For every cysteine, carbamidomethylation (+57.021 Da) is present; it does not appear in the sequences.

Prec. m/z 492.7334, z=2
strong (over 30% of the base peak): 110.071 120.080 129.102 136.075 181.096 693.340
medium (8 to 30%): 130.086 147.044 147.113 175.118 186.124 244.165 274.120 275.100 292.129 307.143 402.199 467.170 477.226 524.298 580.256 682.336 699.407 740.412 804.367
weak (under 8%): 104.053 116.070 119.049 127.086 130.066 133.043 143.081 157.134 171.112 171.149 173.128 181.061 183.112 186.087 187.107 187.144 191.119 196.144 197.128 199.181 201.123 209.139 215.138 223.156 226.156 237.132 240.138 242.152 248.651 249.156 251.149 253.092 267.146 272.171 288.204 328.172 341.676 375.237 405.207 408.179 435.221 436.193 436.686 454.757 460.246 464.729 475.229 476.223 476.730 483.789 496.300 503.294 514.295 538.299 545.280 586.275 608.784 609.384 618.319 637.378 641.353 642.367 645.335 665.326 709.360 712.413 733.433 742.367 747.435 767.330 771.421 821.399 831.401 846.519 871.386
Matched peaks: 129.102: y1-H2O, 130.086: y1-NH3, 133.043: C(cam) immonium, 136.075: Y immonium, 147.113: y1, 274.120: b2-H2O, 275.100: b2-NH3, 292.129: b2, 307.143: y2, 467.170: y3, 580.256: y4, 693.340: y5, 804.367: y6-NH3, 821.399: y6
Hits: {"YQLLCCK": "99%"}
Molecular formula: C42H69N11O12S2
Monoisotopic mass: 983.4569 Da
Mass error: -4.7 ppm
Precursor neutral mass: 983.452 Da
Stretches of unproven order: none

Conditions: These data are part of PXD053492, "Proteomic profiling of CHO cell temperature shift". Derived from Cricetulus griseus. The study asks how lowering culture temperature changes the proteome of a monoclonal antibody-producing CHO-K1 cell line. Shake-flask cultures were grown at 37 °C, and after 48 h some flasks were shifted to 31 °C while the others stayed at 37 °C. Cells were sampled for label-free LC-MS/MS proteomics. Experimental condition: strain: CHO-K1 (monoclonal antibody producing); material: cells; medium: SFM-II; treatment: 37 °C (no shift). Proteolytic enzyme: trypsin. Spectra from Orbitrap Eclipse, fragmentation method HCD.